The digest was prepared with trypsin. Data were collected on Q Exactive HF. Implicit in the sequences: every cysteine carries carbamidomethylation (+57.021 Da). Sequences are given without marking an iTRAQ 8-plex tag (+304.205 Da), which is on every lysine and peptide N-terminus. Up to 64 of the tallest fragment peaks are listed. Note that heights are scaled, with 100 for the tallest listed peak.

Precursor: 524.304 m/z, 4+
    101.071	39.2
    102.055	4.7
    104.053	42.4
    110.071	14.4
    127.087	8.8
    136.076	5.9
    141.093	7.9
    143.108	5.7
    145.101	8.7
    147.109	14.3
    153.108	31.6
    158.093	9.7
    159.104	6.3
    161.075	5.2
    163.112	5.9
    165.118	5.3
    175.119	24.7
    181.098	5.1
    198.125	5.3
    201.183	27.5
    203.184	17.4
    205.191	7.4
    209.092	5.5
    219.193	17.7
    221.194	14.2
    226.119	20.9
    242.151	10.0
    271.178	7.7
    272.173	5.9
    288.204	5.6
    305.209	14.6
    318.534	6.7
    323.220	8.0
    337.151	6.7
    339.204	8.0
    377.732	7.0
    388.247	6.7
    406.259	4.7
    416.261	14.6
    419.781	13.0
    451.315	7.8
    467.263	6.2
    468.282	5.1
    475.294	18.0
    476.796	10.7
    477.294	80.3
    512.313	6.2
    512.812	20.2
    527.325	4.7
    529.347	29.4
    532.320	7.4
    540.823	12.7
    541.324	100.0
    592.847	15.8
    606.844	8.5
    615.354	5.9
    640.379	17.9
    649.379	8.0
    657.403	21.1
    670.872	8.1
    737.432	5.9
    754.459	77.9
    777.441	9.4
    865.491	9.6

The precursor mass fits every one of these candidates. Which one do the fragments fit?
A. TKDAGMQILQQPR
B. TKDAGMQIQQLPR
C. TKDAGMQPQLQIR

Choice C (TKDAGMQPQLQIR).

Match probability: 0.99
Explained peaks:
imm(Q) 101.07
imm(M) 104.05
y1-17 158.09
y1 175.12
QP-28 internal 198.13
QP internal 226.12
QL internal 242.15
y2-17 271.18
y2 288.20
intact tag 305.21
PQL internal 339.20
y6^2 377.73
b1 406.26
y3 416.26
b2^2 419.78
QPQL internal 467.26
b3^2 477.29
y4-17 512.31
b4^2 512.81
y4 529.35
b5-18^2 532.32
b5^2 541.32
b6^2 606.84
y5-17 640.38
y5 657.40
b7^2 670.87
y6-17 737.43
y6 754.46
y7-17 865.49